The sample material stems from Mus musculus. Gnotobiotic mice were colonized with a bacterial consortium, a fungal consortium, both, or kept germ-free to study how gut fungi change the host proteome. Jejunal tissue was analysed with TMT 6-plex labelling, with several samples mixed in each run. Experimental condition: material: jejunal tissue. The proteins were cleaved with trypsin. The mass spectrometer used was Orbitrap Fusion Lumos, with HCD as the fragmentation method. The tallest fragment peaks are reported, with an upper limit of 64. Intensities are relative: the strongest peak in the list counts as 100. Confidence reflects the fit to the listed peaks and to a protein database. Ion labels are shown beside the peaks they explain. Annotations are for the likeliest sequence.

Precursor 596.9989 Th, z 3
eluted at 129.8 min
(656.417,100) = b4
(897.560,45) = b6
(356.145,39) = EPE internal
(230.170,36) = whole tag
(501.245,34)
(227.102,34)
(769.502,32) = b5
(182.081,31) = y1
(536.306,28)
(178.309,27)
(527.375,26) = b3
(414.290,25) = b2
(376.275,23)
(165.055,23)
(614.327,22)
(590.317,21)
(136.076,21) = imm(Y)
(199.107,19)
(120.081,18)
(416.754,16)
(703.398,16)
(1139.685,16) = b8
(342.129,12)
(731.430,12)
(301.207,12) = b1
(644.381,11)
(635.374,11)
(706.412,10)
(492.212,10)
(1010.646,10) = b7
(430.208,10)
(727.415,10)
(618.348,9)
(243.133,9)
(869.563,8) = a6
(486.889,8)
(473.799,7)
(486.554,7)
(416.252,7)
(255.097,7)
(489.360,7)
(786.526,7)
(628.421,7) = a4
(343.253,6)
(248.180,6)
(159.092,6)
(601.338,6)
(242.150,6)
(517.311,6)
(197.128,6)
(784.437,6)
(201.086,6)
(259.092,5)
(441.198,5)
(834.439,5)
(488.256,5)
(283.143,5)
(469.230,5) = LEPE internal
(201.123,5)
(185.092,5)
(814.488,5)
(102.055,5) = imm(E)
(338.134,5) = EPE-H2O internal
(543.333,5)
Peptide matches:
1. [+229.1629]-ALLELQLEPEELY (50%)
2. [+229.1629]-ALLELQLEPEEIY (50%)